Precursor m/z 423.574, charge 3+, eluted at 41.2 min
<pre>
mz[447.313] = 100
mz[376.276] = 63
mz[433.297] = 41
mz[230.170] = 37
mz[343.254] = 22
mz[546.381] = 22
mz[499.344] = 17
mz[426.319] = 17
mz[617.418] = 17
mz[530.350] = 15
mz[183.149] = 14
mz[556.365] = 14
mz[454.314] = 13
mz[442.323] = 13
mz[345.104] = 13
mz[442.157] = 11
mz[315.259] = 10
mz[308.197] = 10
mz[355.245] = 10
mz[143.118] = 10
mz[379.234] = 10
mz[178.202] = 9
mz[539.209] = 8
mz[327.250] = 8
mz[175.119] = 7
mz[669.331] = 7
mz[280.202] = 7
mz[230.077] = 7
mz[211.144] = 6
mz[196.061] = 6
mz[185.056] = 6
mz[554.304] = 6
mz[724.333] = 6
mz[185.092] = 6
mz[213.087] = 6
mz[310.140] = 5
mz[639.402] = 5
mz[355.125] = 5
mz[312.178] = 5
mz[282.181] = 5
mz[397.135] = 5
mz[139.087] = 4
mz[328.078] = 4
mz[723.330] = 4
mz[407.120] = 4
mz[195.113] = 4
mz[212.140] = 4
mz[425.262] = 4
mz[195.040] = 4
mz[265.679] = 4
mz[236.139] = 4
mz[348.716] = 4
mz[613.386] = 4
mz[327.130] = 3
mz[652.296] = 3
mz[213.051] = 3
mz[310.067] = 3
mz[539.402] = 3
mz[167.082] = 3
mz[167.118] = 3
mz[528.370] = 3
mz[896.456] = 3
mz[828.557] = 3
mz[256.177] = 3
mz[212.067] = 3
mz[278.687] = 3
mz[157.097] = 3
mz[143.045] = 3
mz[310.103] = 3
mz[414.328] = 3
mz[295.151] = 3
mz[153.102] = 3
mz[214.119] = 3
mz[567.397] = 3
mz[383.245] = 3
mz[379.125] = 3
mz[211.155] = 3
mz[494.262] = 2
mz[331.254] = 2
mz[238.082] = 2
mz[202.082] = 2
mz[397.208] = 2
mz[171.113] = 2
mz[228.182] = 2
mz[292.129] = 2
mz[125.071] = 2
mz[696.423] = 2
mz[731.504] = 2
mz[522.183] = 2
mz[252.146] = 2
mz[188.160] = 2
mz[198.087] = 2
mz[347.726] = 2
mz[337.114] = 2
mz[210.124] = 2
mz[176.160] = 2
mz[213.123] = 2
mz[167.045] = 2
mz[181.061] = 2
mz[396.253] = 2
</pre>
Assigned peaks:
376.276	y1 +K[TMT6plex]
447.313	y2 +A
546.381	y3 +V
617.418	y4 +A
230.077	b2 +DN
345.104	b3 +D
442.157	b4 +P
539.209	b5 +P
652.296	b6 +I
723.330	b7 +A
528.370	y3-18
212.067	b2-18
213.051	b2-17
328.078	b3-17
522.183	b5-17
202.082	a2
282.181	int PIA
308.197	int PPI
310.140	int DPP
327.130	int NDP
379.234	int PPIA
230.170	tag ion
First choice: DNDPPIAVAK[TMT6plex] (very high, 99%)
Modifications: a TMT 6/10/11-plex tag on K10
Theoretical neutral mass: 1267.6975 Da
Cleavages seen: 8 of 9
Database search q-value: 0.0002
From protein: Protein disulfide-isomerase A4 (Pdia4, P08003)
Position in protein: 103-112
Taxon: Mus musculus
Measured neutral mass: 1267.700 Da

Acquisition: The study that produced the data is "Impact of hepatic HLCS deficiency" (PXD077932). Sample origin: Mus musculus. Experimental condition: run type: fraction series; material: liver; genotype: Hlcs floxed; time: 24 h fasted; tmt mix: eGFP-injected control and iCre-injected Hlcs liver knockout; fraction: 10. The peptides result from digestion with trypsin. Instrument used: Orbitrap Fusion Lumos. Fragmentation used: HCD.